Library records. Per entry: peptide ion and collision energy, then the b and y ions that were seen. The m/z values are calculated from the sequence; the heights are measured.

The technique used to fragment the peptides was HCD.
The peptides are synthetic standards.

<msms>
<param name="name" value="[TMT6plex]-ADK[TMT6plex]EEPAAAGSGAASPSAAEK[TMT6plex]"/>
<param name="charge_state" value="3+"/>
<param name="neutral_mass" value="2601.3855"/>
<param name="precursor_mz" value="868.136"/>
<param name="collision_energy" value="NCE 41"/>
<moz>301.207 376.276 416.234 451.771 505.318 516.292 564.819 576.355 600.337 635.856 647.393 671.374 699.885 734.425 743.401 771.912 807.430 831.477 902.535 918.509 989.547 1031.577 1270.704 1542.816</moz>
<I>10 70 47 27 47 77 44 44 100 61 34 38 29 38 23 43 18 80 14 23 15 20 10 6</I>
<assignment>"b1" "y1" "b2" "b4++" "y2" "b5++" "b6++" "y3" "b7++" "b8++" "y4" "b9++" "b10++" "y5" "b11++" "b12++" "b13++" "y6" "b4" "y7" "y8" "b5" "b8" "b12"</assignment>
</msms>

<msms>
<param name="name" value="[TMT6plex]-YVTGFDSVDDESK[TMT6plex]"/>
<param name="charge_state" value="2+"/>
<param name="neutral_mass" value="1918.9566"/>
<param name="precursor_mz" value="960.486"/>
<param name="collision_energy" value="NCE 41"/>
<moz>376.276 393.234 463.308 492.302 592.350 593.350 650.371 707.377 797.440 822.404 912.466 921.473 999.498 1008.505 1123.532 1213.594 1270.600 1327.621 1328.621 1428.669</moz>
<I>28 100 27 37 26 20 14 18 5 8 21 3 6 9 3 3 1 2 3 2</I>
<assignment>"y1" "b1" "y2" "b2" "y3" "b3" "b4" "y4" "b5" "y5" "b6" "y6" "b7" "y7" "y8" "b9" "y9" "y10" "b10" "y11"</assignment>
</msms>

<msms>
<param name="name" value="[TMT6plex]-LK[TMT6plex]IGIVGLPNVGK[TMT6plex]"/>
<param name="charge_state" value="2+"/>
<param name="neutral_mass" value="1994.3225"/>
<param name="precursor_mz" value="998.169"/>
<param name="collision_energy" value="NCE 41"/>
<moz>343.254 376.276 433.297 532.366 541.889 570.399 700.512 743.461 813.596 870.618 913.567 983.702 1082.770 1139.792</moz>
<I>24 100 24 15 7 15 36 49 15 23 14 18 13 10</I>
<assignment>"b1" "y1" "y2" "y3" "b6++" "b7++" "b2" "y5" "b3" "b4" "y7" "b5" "b6" "b7"</assignment>
</msms>

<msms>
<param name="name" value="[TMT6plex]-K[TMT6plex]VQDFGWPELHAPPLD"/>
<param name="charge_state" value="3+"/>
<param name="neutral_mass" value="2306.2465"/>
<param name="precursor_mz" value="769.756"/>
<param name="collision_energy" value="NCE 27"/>
<moz>344.182 407.781 441.234 465.295 512.271 538.829 567.340 649.330 660.379 762.414 773.427 829.969 898.498 929.582 934.017 988.510 1319.751 1378.679 1658.931</moz>
<I>6 1 100 11 9 2 3 2 11 3 20 22 44 2 73 3 4 1 1</I>
<assignment>"y3" "b3++" "y4" "b4++" "y5" "b5++" "b6++" "y6" "b7++" "y7" "b9++" "b10++" "b11++" "b4" "b12++" "y9" "b7" "y12" "b10"</assignment>
</msms>

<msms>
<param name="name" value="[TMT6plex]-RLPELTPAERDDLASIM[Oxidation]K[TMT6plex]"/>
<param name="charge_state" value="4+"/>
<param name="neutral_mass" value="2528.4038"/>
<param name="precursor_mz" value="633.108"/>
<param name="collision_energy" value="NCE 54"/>
<moz>193.639 250.181 298.708 363.229 376.276 386.271 419.771 470.295 499.355 503.286 518.821 523.311 541.628 554.340 596.408 618.861 725.451 754.425 811.939 838.535 939.582</moz>
<I>71 5 12 100 69 72 14 34 14 6 12 8 13 22 4 10 49 7 14 11 13</I>
<assignment>"b1++" "b2++" "b3++" "b4++" "y1" "b1" "b5++" "b6++" "b2" "b11+++" "b7++" "y2" "b12+++" "b8++" "b3" "b9++" "b4" "b11++" "b12++" "b5" "b6"</assignment>
</msms>

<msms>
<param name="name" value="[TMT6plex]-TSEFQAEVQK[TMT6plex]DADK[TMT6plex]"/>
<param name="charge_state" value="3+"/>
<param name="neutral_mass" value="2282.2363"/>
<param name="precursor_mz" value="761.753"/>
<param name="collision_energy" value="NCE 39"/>
<moz>331.218 376.276 418.250 491.303 517.816 547.292 562.340 581.845 631.379 677.367 694.361 695.901 731.419 795.449 803.946 822.419 861.459 868.983 893.457 933.504 954.491 977.020 1022.499 1034.625 1121.568 1162.683 1249.626 1261.752</moz>
<I>24 100 13 12 10 45 52 8 20 25 21 7 10 8 7 27 25 11 14 5 24 9 25 7 9 4 3 2</I>
<assignment>"b1" "y1" "b2" "y2" "y5++" "b3" "y3" "y6++" "y7++" "y4" "b4" "y8++" "y9++" "y10++" "b10++" "b5" "b11++" "y11++" "b6" "y12++" "b13++" "y13++" "b7" "y5" "b8" "y6" "b9" "y7"</assignment>
</msms>

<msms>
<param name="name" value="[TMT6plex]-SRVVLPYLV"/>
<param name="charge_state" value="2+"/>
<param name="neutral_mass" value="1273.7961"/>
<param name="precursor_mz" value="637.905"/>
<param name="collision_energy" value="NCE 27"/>
<moz>118.086 231.170 392.766 441.292 491.286 522.824 579.366 604.370 671.440 784.524 1044.640 1157.724</moz>
<I>1 10 7 9 9 34 100 2 3 13 10 1</I>
<assignment>"y1" "y2" "b5++" "b6++" "y4" "b7++" "b8++" "y5" "b4" "b5" "b7" "b8"</assignment>
</msms>

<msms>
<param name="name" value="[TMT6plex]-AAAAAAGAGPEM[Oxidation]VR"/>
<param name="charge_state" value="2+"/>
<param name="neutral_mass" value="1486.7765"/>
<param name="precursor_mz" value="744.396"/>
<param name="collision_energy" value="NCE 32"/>
<moz>175.119 274.187 301.207 372.244 421.223 443.282 514.319 585.356 647.318 656.393 704.340 713.414 775.377 784.451 832.398 841.473 903.435 974.472 1045.510 1067.568 1116.547 1187.584 1214.604 1313.672</moz>
<I>57 14 99 91 22 100 95 94 7 80 22 54 8 77 32 62 29 30 29 29 22 25 7 9</I>
<assignment>"y1" "y2" "b1" "b2" "y3" "b3" "b4" "b5" "y5" "b6" "y6" "b7" "y7" "b8" "y8" "b9" "y9" "y10" "y11" "b11" "y12" "y13" "b12" "b13"</assignment>
</msms>

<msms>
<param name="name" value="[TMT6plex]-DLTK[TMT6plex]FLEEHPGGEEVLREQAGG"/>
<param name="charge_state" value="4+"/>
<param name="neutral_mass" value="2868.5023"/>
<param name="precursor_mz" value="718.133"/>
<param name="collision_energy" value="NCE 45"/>
<moz>133.061 204.098 345.197 458.281 458.797 524.633 532.331 559.329 575.991 588.873 617.300 638.012 653.395 681.026 717.916 730.384 786.445 829.453 842.445 916.587 958.495 1063.655 1087.538 1144.559 1176.739 1201.581 1298.634 1305.782 1434.824</moz>
<I>16 5 64 27 71 7 97 20 3 53 14 4 100 5 57 19 7 21 4 6 19 6 6 18 4 44 26 4 3</I>
<assignment>"y2" "y3" "b1" "b2" "b4++" "b9+++" "b5++" "b3" "b11+++" "b6++" "y6" "b13+++" "b7++" "b14+++" "b8++" "y7" "b9++" "y8" "y21+++" "b4" "y9" "b5" "y10" "y11" "b6" "y12" "y13" "b7" "b8"</assignment>
</msms>

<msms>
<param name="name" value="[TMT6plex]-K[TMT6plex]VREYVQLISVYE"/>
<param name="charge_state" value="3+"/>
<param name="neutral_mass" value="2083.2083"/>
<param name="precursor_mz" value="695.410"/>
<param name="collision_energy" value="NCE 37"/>
<moz>148.060 294.218 311.124 421.802 486.324 567.855 617.390 681.419 737.961 794.503 838.019 887.553 1233.772 1361.831 1474.915</moz>
<I>22 2 55 2 4 4 15 100 66 21 21 1 2 2 2</I>
<assignment>"y1" "b1++" "y2" "b3++" "b4++" "b5++" "b6++" "b7++" "b8++" "b9++" "b10++" "b11++" "b6" "b7" "b8"</assignment>
</msms>

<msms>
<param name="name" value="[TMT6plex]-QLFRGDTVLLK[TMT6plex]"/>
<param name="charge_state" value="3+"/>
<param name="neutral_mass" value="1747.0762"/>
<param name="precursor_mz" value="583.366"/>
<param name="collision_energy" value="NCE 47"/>
<moz>120.081 358.229 376.276 387.745 416.256 471.313 473.769 489.360 524.293 573.827 602.444 618.381 630.369 695.935 701.512 774.482 802.560 831.504 946.531 974.608 1047.578 1146.647 1259.731</moz>
<I>40 86 100 12 3 65 69 59 16 10 32 24 7 2 7 2 7 2 10 3 4 3 2</I>
<assignment>"Imm-F" "b1" "y1" "b4++" "b5++" "b2" "b6++" "y2" "b7++" "b8++" "y3" "b3" "b9++" "y10++" "y4" "b4" "y5" "b5" "b6" "y7" "b7" "b8" "b9"</assignment>
</msms>

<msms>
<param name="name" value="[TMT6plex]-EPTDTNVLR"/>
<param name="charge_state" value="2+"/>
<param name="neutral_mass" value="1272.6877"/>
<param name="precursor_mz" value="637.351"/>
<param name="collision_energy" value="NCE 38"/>
<moz>175.119 288.203 359.213 387.271 456.266 458.248 501.314 557.313 602.362 672.340 717.389 773.388 818.437 887.431 915.489 986.499 1099.583</moz>
<I>62 7 95 5 3 4 4 9 100 62 8 13 5 47 91 19 10</I>
<assignment>"y1" "y2" "b1" "y3" "b2" "y8++" "y4" "b3" "y5" "b4" "y6" "b5" "y7" "b6" "y8" "b7" "b8"</assignment>
</msms>